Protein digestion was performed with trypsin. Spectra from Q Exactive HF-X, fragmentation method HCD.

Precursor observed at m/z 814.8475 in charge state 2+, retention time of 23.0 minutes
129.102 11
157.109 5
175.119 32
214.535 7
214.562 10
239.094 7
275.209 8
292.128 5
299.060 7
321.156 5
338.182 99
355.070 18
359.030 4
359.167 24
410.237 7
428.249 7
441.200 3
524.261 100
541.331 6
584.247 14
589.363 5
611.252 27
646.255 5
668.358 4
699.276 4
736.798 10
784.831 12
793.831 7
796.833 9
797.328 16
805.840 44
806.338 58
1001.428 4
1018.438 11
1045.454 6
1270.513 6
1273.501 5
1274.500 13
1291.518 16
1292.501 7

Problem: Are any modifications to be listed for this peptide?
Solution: Modifications to report: none.

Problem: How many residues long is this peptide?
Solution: The peptide has 12 residues.

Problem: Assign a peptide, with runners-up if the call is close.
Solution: SRDHDYRDMDYR - firm

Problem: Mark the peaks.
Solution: [(157.109, "y1-H2O"), (175.119, "y1"), (321.156, "y2-NH3"), (338.182, "y2"), (359.167, "b3"), (584.247, "y4"), (611.252, "b5"), (646.255, "b10(2+)"), (699.276, "y5"), (805.840, "prec-H2O(2+)"), (806.338, "prec-NH3(2+)"), (1001.428, "y7-NH3"), (1018.438, "y7"), (1045.454, "b8"), (1270.513, "y9"), (1273.501, "b10-H2O"), (1274.500, "b10-NH3"), (1291.518, "b10")]